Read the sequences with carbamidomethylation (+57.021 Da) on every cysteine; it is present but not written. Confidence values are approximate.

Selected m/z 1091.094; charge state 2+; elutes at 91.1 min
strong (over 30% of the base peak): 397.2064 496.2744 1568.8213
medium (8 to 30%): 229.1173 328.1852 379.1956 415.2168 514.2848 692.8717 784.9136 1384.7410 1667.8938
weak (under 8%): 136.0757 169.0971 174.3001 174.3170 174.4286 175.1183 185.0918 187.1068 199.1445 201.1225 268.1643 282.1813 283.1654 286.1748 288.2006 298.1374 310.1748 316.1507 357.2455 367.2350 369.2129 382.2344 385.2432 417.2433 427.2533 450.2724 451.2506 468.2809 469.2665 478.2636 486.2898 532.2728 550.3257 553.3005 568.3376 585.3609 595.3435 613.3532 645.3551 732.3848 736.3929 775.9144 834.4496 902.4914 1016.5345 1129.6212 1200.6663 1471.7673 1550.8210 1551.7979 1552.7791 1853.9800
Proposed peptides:
* EVVSVVPSPSALNGLSLDEIR	near certain, 99%
Modifications: none | Elemental formula: C95H161N25O33 | Calculated monoisotopic mass: 2180.1689 Da | Share of listed intensity explained: 89% | Bond coverage: 16 of 20 | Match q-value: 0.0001 | Precursor neutral mass: 2180.173 Da | Order not shown by the fragments: E1-V2, P9-A11, G14-L15
Fragment assignments: 1568.82 -> y15 | 496.27 -> b5-H2O | 397.21 -> b4-H2O | 514.28 -> b5 | 784.91 -> y15^2 | 1667.89 -> y16 | 229.12 -> b2 | 415.22 -> b4 | 328.19 -> b3 | 1384.74 -> y13 | 692.87 -> y13^2 | 834.45 -> y16^2 | 613.35 -> b6 | 268.16 -> internal VVS-H2O | 286.17 -> internal VVS | 595.34 -> b6-H2O | 310.17 -> b3-H2O | 486.29 -> a5 | 187.11 -> internal VS | 385.24 -> internal VVSV | 201.12 -> a2 | 1471.77 -> y14 | 417.24 -> y3 | 732.38 -> y6 | 1016.53 -> y9 | 1551.80 -> y15-NH3 | 288.20 -> y2 | 175.12 -> y1 | 902.49 -> y8 | 1129.62 -> y10 | 298.14 -> internal SLD-H2O | 185.09 -> internal PS | 1550.82 -> y15-H2O | 585.36 -> a6 | 532.27 -> y4 | 169.10 -> internal VS-H2O | 736.39 -> y14^2 | 775.91 -> y15-H2O^2 | 1853.98 -> y18 | 369.21 -> internal PSAL | 199.14 -> internal VV | 316.15 -> internal SLD | 645.36 -> y5

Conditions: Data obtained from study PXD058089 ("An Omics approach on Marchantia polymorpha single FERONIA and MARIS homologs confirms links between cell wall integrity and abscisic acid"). Organism of origin: Marchantia polymorpha. The study compares Marchantia polymorpha knock-down mutants of the FERONIA homolog (Mpfer-1) and the MARIS homolog (Mpmri-1) with wild-type Tak-1 and Tak-2 by transcriptomics and proteomics. It asks how these cell wall integrity components regulate defense and abscisic acid responses. Conditions of this sample: run type: fraction series; material: thallus with rhizoids; pooled conditions: Tak-1, Tak-2, Mpfer-1, Mpmri-1; extract: strong cation exchange fractionation; fraction: SCX fraction 5. Digestion of the proteins employed trypsin. Mass spectrometer: Q Exactive Plus. Fragmentation method: HCD.